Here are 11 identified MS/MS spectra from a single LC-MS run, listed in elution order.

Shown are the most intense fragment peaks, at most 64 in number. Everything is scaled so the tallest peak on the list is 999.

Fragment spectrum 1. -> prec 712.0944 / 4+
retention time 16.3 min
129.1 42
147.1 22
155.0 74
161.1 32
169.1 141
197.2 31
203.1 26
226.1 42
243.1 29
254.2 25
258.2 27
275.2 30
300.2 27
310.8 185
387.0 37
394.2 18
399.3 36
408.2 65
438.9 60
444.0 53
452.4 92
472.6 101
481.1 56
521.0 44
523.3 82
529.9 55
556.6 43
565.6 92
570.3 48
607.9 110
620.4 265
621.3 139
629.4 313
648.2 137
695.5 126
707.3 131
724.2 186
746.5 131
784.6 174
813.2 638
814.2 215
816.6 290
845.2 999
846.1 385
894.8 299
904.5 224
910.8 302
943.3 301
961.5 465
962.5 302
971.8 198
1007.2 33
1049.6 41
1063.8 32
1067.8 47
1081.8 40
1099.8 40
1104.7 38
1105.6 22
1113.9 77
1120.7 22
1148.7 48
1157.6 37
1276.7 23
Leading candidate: TERFGQGGAGPVGGQGPRGM[Oxidation]GPGTPAGYGR, probability 90%
Modified residues: oxidation on M20; Calculated monoisotopic mass: 2844.3474 Da; Organism: Homo sapiens; Residues whose order the peaks leave open: T1-G8, G14-Q15, P17-T24, G27-R30
Annotated peaks: {"y4": 452.4, "y5": 523.3, "y6": 620.4, "y6++": 310.8, "y14++": 695.5, "y15++": 724.2, "y17++": 816.6, "y18++": 845.2, "y19++": 894.8, "y20++": 943.3, "y20+++": 629.4, "y21++": 971.8, "y21+++": 648.2, "y22++": 1007.2, "b9": 904.5, "b10": 961.5, "b11++": 529.9, "b12": 1157.6, "b13++": 607.9, "b24++": 1113.9, "y25-H2O+++": 746.5, "b24-H2O++": 1104.7, "a2": 203.1, "y6 isotope": 621.3, "b10 isotope": 962.5}

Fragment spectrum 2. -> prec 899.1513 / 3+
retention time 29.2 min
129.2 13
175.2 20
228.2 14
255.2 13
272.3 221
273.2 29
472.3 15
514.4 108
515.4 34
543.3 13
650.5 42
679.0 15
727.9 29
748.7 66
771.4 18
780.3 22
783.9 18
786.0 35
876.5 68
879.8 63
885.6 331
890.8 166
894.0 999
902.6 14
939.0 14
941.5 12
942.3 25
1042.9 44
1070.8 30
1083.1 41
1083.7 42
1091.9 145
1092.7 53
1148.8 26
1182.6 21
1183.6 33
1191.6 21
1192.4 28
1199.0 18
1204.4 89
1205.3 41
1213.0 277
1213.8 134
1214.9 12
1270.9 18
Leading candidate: INIPPQRGPRPIREAGEQGDIEPR, probability 90%
Modified residues: none; Calculated monoisotopic mass: 2694.4314 Da; Organism: Homo sapiens; Residues whose order the peaks leave open: I1-I3, P4-G8, P9-R13, E14-D20, I21-E22
Annotated peaks: {"y1": 175.2, "y2": 272.3, "y4": 514.4, "y21+++": 786.0, "b8": 876.5, "b13++": 748.7, "b20++": 1091.9, "b22++": 1213.0, "y11-H2O": 1182.6, "y11-NH3": 1183.6, "y4 isotope": 515.4}

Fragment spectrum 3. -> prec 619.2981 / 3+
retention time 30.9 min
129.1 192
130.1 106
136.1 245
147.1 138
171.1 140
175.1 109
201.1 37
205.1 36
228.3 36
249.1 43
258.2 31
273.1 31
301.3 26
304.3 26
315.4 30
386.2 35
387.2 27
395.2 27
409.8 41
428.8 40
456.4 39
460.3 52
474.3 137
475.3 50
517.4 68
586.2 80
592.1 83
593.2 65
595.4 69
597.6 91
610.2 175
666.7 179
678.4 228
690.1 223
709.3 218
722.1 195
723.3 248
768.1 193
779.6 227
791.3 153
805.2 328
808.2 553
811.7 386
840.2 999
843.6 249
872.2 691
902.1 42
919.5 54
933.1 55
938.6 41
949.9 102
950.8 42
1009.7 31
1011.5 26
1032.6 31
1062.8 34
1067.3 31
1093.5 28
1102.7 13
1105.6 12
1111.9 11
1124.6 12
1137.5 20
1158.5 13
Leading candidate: IGSGVERM[Oxidation]GAGM[Oxidation]GFGLER, probability 99%
Modified residues: oxidation on M8 and oxidation on M12; Calculated monoisotopic mass: 1854.8717 Da; Organism: Homo sapiens; Residues whose order the peaks leave open: E6-M12, G13-F14, G15-L16
Annotated peaks: {"y1": 175.1, "y2": 304.3, "y4": 474.3, "y6": 678.4, "y13++": 722.1, "y16++": 843.6, "y17++": 872.2, "b2": 171.1, "b3": 258.2, "b4": 315.4, "y4-H2O": 456.4, "b16-H2O++": 768.1, "a5": 386.2, "y4 isotope": 475.3}

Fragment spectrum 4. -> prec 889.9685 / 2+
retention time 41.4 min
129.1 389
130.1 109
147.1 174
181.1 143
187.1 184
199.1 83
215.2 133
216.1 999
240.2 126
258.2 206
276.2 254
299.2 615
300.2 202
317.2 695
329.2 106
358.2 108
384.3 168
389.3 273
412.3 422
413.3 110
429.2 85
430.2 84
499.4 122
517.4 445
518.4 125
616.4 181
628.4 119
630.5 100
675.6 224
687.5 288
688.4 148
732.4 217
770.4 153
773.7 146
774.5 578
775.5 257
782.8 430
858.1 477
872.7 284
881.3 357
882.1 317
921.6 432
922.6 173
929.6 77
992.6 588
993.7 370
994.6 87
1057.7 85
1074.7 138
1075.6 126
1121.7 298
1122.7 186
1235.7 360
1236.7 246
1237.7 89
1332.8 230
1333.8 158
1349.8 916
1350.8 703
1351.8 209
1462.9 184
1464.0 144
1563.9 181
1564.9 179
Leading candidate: SQTINNEAFSGIKIEK, probability 99%
Modified residues: none; Calculated monoisotopic mass: 1777.9210 Da; Organism: Homo sapiens; Residues whose order the peaks leave open: S1-Q2
Annotated peaks: {"y1": 147.1, "y2": 276.2, "y3": 389.3, "y4": 517.4, "y5": 630.5, "y6": 687.5, "y7": 774.5, "y8": 921.6, "y9": 992.6, "y10": 1121.7, "y11": 1235.7, "y12": 1349.8, "y12++": 675.6, "y13": 1462.9, "y14": 1563.9, "y14++": 782.8, "b2": 216.1, "b3": 317.2, "y1-H2O": 129.1, "y2-H2O": 258.2, "y4-H2O": 499.4, "y12-NH3": 1332.8, "b2-NH3": 199.1, "b3-H2O": 299.2, "b4-H2O": 412.3, "b7-NH3": 770.4, "precursor-H2O++": 881.3, "y4 isotope": 518.4, "y6 isotope": 688.4, "y7 isotope": 775.5, "y8 isotope": 922.6, "y9 isotope": 993.7, "y10 isotope": 1122.7, "y11 isotope": 1236.7, "y12-NH3 isotope": 1333.8, "y12 isotope": 1350.8, "y13 isotope": 1464.0, "y14 isotope": 1564.9}

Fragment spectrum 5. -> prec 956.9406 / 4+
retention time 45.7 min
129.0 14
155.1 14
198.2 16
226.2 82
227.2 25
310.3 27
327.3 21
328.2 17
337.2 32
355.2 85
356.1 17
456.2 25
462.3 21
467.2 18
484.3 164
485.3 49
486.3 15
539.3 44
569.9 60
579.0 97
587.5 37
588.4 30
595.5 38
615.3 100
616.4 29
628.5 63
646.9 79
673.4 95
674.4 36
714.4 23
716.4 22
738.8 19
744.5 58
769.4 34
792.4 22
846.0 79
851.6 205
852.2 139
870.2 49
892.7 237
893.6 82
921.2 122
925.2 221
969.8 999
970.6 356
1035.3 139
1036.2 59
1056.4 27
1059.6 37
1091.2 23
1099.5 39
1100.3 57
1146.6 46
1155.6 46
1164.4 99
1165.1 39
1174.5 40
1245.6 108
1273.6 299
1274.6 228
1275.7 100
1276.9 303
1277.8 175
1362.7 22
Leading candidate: QSQESRMPETVPQEEMPGPPLNSESGEEAPTGRDK, probability 90%
Modified residues: none; Calculated monoisotopic mass: 3823.7265 Da; Organism: Homo sapiens; Residues whose order the peaks leave open: Q1-R6, M7-T10, P12-Q13, P19-N22, S23-E24, G26-E28, P30-K35
Annotated peaks: {"y6": 673.4, "y6++": 337.2, "y7": 744.5, "y10": 1059.6, "y11": 1146.6, "y13": 1362.7, "y17++": 892.7, "y17+++": 595.5, "y18++": 921.2, "y19++": 969.8, "y19+++": 646.9, "y20++": 1035.3, "y21++": 1099.5, "y22++": 1164.4, "y24++": 1276.9, "y24+++": 851.6, "b6": 716.4, "b10": 1174.5, "b11": 1273.6, "b3-NH3": 327.3, "b4-NH3": 456.2, "b9-NH3": 1056.4, "b10-H2O++": 579.0, "a11": 1245.6, "y6 isotope": 674.4, "b11 isotope": 1274.6}

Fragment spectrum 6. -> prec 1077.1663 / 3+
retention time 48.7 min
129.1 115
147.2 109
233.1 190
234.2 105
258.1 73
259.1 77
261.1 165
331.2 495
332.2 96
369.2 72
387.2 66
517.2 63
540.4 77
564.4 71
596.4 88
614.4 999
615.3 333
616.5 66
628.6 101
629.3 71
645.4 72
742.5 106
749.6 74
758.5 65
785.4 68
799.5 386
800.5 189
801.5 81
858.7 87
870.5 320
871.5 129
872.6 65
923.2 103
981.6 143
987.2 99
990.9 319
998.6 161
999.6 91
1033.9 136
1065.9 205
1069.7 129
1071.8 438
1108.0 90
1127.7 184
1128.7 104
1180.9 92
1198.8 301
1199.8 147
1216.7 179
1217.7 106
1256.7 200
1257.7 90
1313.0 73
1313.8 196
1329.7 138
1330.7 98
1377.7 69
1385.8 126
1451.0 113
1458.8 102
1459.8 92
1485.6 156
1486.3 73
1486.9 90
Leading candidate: MEGGTENDLRILEQEEEEEQAGKPGEPSK, probability 99%
Modified residues: none; Calculated monoisotopic mass: 3228.4728 Da; Organism: Homo sapiens; Residues whose order the peaks leave open: G3-T5, E6-D8, L9-I11, Q14-E15, G25-E26, P27-S28
Annotated peaks: {"y1": 147.2, "y3": 331.2, "y5": 517.2, "y5++": 259.1, "y6": 614.4, "y7": 742.5, "y8": 799.5, "y9": 870.5, "y10": 998.6, "y11": 1127.7, "y11++": 564.4, "y12": 1256.7, "y21++": 1198.8, "y24++": 1377.7, "y27++": 1485.6, "y27+++": 990.9, "y28+++": 1033.9, "b2": 261.1, "b11": 1216.7, "b12": 1329.7, "b13": 1458.8, "b15++": 858.7, "b16++": 923.2, "b20++": 1180.9, "y1-H2O": 129.1, "y6-H2O": 596.4, "y10-NH3": 981.6, "a2": 233.1, "y13 or b25++": 1385.8, "y6 isotope": 615.3, "y8 isotope": 800.5, "y9 isotope": 871.5, "y10 isotope": 999.6, "y11 isotope": 1128.7, "b11 isotope": 1217.7, "y12 isotope": 1257.7, "b12 isotope": 1330.7, "b13 isotope": 1459.8}

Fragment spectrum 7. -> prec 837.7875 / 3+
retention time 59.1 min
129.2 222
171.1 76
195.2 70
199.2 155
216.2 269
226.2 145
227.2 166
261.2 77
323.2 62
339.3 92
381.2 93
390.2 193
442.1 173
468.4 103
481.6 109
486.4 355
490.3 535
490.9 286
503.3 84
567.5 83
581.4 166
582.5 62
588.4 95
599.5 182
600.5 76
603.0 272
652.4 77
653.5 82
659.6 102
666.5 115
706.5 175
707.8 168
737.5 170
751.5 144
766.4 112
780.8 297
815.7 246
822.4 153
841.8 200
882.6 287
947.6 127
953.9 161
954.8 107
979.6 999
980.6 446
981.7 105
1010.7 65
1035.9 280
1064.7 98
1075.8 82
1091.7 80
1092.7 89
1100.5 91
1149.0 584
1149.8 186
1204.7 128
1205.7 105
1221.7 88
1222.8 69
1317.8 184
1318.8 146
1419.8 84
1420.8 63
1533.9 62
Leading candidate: TNPEYIYAPLKEIPPADIPKNK, probability 99%
Modified residues: none; Calculated monoisotopic mass: 2510.3421 Da; Organism: Homo sapiens; Residues whose order the peaks leave open: T1-N2, I6-A8, P9-K11, P15-D17, N21-K22
Annotated peaks: {"y2": 261.2, "y3++": 195.2, "y4": 486.4, "y5": 599.5, "y8": 882.6, "y9": 979.6, "y9++": 490.3, "y10": 1092.7, "y11": 1221.7, "y14++": 780.8, "y17++": 953.9, "y18++": 1035.9, "y19++": 1100.5, "y20++": 1149.0, "b2": 216.2, "b12": 1419.8, "b14++": 815.7, "y1-H2O": 129.2, "y4-H2O": 468.4, "y5-H2O": 581.4, "y11-NH3": 1204.7, "y12-H2O++": 666.5, "b2-NH3": 199.2, "y5 isotope": 600.5, "y9 isotope": 980.6, "y11 isotope": 1222.8, "b12 isotope": 1420.8}

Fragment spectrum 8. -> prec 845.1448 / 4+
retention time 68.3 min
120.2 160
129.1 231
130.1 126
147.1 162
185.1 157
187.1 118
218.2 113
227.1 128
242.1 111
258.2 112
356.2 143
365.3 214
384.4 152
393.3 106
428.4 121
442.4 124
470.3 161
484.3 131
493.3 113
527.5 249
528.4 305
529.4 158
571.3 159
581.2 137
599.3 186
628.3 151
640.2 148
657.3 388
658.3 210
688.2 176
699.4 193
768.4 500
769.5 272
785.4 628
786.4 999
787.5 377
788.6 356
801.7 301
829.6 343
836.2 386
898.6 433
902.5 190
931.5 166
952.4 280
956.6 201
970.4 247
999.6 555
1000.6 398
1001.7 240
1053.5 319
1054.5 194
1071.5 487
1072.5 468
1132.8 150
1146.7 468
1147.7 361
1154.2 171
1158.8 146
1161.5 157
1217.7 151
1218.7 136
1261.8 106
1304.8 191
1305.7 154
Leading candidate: KTPEGDASPSTPEENETTTTSAFTIQEYFAK, probability 99%
Modified residues: none; Calculated monoisotopic mass: 3376.5471 Da; Organism: Homo sapiens; Residues whose order the peaks leave open: K1-D6, P12-T20
Annotated peaks: {"y1": 147.1, "y2": 218.2, "y3": 365.3, "y4": 528.4, "y5": 657.3, "y6": 785.4, "y6++": 393.3, "y7": 898.6, "y8": 999.6, "y9": 1146.7, "y10": 1217.7, "y11": 1304.8, "y20++": 1154.2, "b6": 628.3, "b7": 699.4, "b8": 786.4, "b9++": 442.4, "b10": 970.4, "b11": 1071.5, "y1-H2O": 129.1, "b10-H2O": 952.4, "b11-H2O": 1053.5, "b8-H2O or y6-NH3": 768.4, "immonium F": 120.2, "y5 isotope": 658.3, "b8 isotope": 787.5, "y8 isotope": 1000.6, "y9 isotope": 1147.7, "y10 isotope": 1218.7, "y11 isotope": 1305.7}

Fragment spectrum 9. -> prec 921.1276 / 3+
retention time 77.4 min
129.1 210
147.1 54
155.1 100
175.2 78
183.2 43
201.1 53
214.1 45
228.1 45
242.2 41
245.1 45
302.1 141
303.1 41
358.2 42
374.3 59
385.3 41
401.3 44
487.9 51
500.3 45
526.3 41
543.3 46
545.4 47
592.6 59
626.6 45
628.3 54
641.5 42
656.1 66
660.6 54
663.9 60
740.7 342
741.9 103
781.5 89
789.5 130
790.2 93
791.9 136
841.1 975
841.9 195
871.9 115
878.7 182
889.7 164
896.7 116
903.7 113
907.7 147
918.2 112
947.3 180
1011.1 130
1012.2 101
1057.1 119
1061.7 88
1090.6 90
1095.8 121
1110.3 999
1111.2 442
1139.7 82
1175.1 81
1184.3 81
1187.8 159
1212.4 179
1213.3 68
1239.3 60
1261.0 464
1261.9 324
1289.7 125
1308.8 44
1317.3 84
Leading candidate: KLPGFPTQDDEVMMLTERVAEAQR, probability 99%
Modified residues: none; Calculated monoisotopic mass: 2760.3575 Da; Organism: Homo sapiens; Residues whose order the peaks leave open: D10-E21, A22-Q23
Annotated peaks: {"y1": 175.2, "y3": 374.3, "y15++": 889.7, "y16++": 947.3, "y17++": 1011.1, "y18++": 1061.7, "y19++": 1110.3, "y19+++": 740.7, "y20+++": 789.5, "y21++": 1212.4, "y22++": 1261.0, "y22+++": 841.1, "y23++": 1317.3, "y23+++": 878.7, "b2": 242.2, "b5": 543.3, "b5-NH3": 526.3, "a2": 214.1}

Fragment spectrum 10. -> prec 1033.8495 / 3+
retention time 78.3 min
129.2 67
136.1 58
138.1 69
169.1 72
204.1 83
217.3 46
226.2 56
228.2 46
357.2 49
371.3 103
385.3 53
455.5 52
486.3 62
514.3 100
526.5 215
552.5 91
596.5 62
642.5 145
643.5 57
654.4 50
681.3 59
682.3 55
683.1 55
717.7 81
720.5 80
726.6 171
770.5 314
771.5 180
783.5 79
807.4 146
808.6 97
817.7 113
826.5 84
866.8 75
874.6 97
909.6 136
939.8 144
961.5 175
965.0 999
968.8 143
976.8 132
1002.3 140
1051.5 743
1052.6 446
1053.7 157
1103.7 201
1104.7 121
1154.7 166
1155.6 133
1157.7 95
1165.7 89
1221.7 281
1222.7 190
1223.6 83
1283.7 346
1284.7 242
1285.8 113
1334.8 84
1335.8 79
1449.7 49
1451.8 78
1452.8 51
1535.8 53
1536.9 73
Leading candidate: GLDRVTQPTGEEPALSNLGLPFSSFDHSK, probability 99%
Modified residues: none; Calculated monoisotopic mass: 3098.5309 Da; Organism: Homo sapiens; Residues whose order the peaks leave open: G1-Q7, P8-E11, P13-A14, P21-F22, S24-F25, H27-K29
Annotated peaks: {"y3": 371.3, "y4": 486.3, "y6": 720.5, "y7": 807.4, "y9": 1051.5, "y9++": 526.5, "y11": 1221.7, "y12": 1334.8, "y14": 1535.8, "y22++": 1165.7, "b7": 770.5, "b11": 1154.7, "b12": 1283.7, "b14": 1451.8, "b14++": 726.6, "b16++": 826.5, "b19++": 968.8, "y1-H2O": 129.2, "y2-NH3": 217.3, "b14-H2O++": 717.7, "b16-H2O++": 817.7, "b17-H2O++": 874.6, "b6 or b12++": 642.5, "b7 isotope": 771.5, "y7 isotope": 808.6, "y9 isotope": 1052.6, "b11 isotope": 1155.6, "y11 isotope": 1222.7, "b12 isotope": 1284.7, "y12 isotope": 1335.8, "b14 isotope": 1452.8}

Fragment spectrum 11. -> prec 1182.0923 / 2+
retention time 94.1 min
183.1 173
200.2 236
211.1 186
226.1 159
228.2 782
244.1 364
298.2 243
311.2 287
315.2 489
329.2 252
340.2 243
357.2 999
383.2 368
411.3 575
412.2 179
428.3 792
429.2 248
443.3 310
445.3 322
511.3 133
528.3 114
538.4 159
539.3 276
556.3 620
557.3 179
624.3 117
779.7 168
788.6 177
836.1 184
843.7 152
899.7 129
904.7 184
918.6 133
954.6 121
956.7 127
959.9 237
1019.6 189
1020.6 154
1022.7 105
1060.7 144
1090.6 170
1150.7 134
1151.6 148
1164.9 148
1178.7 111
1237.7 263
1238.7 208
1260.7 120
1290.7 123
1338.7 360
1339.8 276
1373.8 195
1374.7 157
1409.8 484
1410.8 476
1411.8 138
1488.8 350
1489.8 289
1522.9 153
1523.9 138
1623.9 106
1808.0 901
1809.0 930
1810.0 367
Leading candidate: LNEAQPSTIATSMRDSLIDSLT, probability 99%
Modified residues: none; Calculated monoisotopic mass: 2362.1686 Da; Organism: Homo sapiens; Residues whose order the peaks leave open: L1-N2, P6-S7, R14-D19, S20-T22
Annotated peaks: {"y9": 1019.6, "y10": 1150.7, "y11": 1237.7, "y12": 1338.7, "y13": 1409.8, "y14": 1522.9, "y15": 1623.9, "y17": 1808.0, "y17++": 904.7, "b2": 228.2, "b3": 357.2, "b4": 428.3, "b5": 556.3, "b9": 954.6, "b19++": 1022.7, "b2-NH3": 211.1, "b3-NH3": 340.2, "b4-NH3": 411.3, "b5-H2O": 538.4, "b5-NH3": 539.3, "a2": 200.2, "a3": 329.2, "a5": 528.3, "b4-NH3 isotope": 412.2, "b4 isotope": 429.2, "b5 isotope": 557.3, "y9 isotope": 1020.6, "y11 isotope": 1238.7, "y12 isotope": 1339.8, "y13 isotope": 1410.8, "y14 isotope": 1523.9, "y17 isotope": 1809.0}

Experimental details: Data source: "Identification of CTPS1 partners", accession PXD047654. Biological source: Homo sapiens. Conditions of this sample: strain: HEK293T; material: cells; extract: GFP-Trap immunoprecipitate, on-bead tryptic digest. The protease here was trypsin. Instrument: Orbitrap Fusion (fragmentation by HCD). MS2 resolution: low (0.5 m/z tolerance).